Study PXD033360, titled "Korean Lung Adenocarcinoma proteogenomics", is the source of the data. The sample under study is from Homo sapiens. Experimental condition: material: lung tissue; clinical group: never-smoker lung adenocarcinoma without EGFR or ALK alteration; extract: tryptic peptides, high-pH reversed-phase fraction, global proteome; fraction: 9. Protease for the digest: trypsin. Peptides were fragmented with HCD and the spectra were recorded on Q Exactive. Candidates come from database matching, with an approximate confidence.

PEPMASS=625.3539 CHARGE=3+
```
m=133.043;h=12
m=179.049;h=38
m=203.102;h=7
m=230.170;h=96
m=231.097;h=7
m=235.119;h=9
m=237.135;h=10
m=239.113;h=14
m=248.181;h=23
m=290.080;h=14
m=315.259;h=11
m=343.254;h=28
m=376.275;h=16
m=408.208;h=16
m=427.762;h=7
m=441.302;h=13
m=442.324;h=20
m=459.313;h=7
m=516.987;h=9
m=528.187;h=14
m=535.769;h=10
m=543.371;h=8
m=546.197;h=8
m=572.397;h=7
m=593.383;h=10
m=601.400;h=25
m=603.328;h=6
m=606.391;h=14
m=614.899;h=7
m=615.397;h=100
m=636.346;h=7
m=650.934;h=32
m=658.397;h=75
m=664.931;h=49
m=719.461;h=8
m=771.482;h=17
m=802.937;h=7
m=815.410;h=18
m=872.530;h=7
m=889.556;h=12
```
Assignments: {"y1": 179.049, "y4": 546.197, "b1": 343.254, "b2": 442.324, "b3": 543.371, "b4": 658.397, "b5": 771.482, "b6": 872.530, "b7(2+)": 615.397, "b8(2+)": 664.931, "y2-H2O": 290.080, "y4-H2O": 528.187, "b7-H2O(2+)": 606.391, "a1": 315.259, "internal TE-CO": 203.102, "internal TE": 231.097, "internal VH": 237.135, "internal HT": 239.113, "internal TK(tmt)-H2O": 441.302, "internal TK(tmt)": 459.313, "internal LTK(tmt)": 572.397, "imm(C(cam))": 133.043, "cleaved tag": 230.170}
Candidates:
1. (tmt)-LVTDLTK(tmt)VHTEC(cam), probability 0.99
Mods: a TMT 6/10/11-plex tag on the N-terminus, a TMT 6/10/11-plex tag on K7 and carbamidomethylation on C12
Elemental formula: C76[13C]8H142N18[15N]2O25S
Theoretical neutral mass: 1873.0385 Da
Backbone bonds with an ion: 9 of 11
Protein's organism: Homo sapiens